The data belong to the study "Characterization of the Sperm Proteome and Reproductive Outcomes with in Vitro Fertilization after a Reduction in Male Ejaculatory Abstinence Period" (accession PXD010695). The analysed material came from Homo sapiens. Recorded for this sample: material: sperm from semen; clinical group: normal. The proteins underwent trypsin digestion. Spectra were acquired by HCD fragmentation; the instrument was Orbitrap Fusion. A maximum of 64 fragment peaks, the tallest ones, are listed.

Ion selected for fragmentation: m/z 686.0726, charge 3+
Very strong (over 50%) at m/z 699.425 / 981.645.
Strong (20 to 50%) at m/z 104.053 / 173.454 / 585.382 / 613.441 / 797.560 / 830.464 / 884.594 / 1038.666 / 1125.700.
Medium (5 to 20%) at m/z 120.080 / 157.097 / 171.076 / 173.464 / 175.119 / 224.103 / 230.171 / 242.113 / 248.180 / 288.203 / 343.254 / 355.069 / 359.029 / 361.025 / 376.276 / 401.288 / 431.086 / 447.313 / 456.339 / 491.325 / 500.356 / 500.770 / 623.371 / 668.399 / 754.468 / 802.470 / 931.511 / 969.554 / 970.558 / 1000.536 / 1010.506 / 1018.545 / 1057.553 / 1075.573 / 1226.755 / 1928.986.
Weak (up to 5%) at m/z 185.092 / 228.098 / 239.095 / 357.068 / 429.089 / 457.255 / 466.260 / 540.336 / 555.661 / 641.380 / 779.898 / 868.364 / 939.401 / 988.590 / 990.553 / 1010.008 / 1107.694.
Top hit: [TMT6plex]-LIENMTSGPSLALVLLR
Estimated probability: 99%
Competing matches: none in contention
Modifications: a TMT 6/10/11-plex tag on the N-terminus
Theoretical neutral mass: 2055.1965 Da
Explained intensity: 71%
Bond coverage: 15 of 16
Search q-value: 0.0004
Source protein: Thioredoxin domain-containing protein 3 (NME8, Q8N427)
Protein positions: 374-390
Precursor neutral mass: 2055.196 Da
Order not fixed by the main ion series: L11-A12
Fragment matches: y1 175.119, y2 288.203, y3 401.288, y4 500.356, y5 613.441, y7 797.560, y8 884.594, y9 981.645, y9++ 491.325, y10 1038.666, y11 1125.700, y12 1226.755, b1 343.254, b2 456.339, b3 585.382, b4 699.425, b5 830.464, b6 931.511, b7 1018.545, b8 1075.573, y11-H2O 1107.694, b7-H2O 1000.536, b8-H2O 1057.553, a5 802.470, a7 990.553, internal PS-CO 157.097, internal PS 185.092, internal SGP-H2O 224.103, internal SGP 242.113, imm M 104.053, whole tag 230.171